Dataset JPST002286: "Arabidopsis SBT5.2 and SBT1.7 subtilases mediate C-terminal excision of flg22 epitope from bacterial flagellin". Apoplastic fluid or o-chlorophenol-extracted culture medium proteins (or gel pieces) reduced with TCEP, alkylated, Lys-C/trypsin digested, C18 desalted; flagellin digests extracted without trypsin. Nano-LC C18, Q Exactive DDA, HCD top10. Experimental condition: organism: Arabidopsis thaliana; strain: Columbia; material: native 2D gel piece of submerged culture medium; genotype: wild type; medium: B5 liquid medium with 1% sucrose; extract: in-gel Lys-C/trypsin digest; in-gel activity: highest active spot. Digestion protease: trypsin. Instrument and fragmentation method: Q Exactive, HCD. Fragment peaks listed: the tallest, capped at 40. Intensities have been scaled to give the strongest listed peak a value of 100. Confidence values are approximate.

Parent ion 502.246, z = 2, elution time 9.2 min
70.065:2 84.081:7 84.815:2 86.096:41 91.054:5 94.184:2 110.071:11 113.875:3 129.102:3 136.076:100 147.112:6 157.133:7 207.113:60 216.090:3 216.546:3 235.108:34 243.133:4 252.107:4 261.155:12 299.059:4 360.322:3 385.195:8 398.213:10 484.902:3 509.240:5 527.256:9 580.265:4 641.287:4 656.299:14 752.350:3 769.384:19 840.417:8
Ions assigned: 147.112: y1 | 261.155: y2 | 398.213: y3 | 527.256: y4 | 656.299: y5 | 769.384: y6 | 385.195: y6 2+ | 840.417: y7 | 235.108: b2 | 129.102: y1-H2O | 752.350: y6-NH3 | 207.113: a2 | 243.133: internal-IE | 252.107: internal-HN | 84.081: Imm-K-NH3 | 86.096: Imm-L/I | 110.071: Imm-H | 136.076: Imm-Y
Proposed peptide: YAIEEHNK
Confidence in the match: 99%
Explained intensity: 88%; Backbone bonds with an ion: 7 of 7; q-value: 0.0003